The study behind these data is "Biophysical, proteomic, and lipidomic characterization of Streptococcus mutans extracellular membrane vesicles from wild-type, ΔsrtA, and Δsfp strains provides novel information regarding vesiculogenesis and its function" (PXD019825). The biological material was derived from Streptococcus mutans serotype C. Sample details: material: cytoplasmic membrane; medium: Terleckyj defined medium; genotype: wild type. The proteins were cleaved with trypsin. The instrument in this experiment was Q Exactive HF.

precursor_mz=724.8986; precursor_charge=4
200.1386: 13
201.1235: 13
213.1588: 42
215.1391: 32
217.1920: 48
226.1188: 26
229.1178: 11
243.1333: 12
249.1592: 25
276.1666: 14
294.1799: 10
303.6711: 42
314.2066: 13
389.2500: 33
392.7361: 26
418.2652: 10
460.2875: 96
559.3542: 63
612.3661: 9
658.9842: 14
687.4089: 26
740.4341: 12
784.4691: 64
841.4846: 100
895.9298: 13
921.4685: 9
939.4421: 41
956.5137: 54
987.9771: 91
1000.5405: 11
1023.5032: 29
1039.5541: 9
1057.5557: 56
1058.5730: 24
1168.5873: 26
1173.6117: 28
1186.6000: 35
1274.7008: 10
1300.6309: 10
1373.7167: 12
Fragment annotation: 841.48 y8+, 460.29 y4+, 784.47 y7+, 559.35 y5+, 1057.56 y10+, 956.51 y9+, 213.16 b2+, 1186.60 y11+, 389.25 y3+, 215.14 internal LT, 1168.59 y11-H2O+, 687.41 y6+, 392.74 y7++, 226.12 internal PQ, 276.17 y2+, 201.12 internal VE-CO, 314.21 b3+, 740.43 b7+, 229.12 internal VE, 1000.54 b9+, 1039.55 y10-H2O+
Ranking:
- VLTAQNIM[+15.9949]IKPLTTAVETDGPQVALTR (prob. 0.99)
Molecular formula: C126H218N34O41S | Calculated mass: 2895.5739 Da | Cleavages seen: 14 of 26 | Species: Streptococcus mutans | Neutral mass: 2895.565 Da | Order taken from the database: V1-L2, A4-I7, M8-I9, K10-V16, T26-R27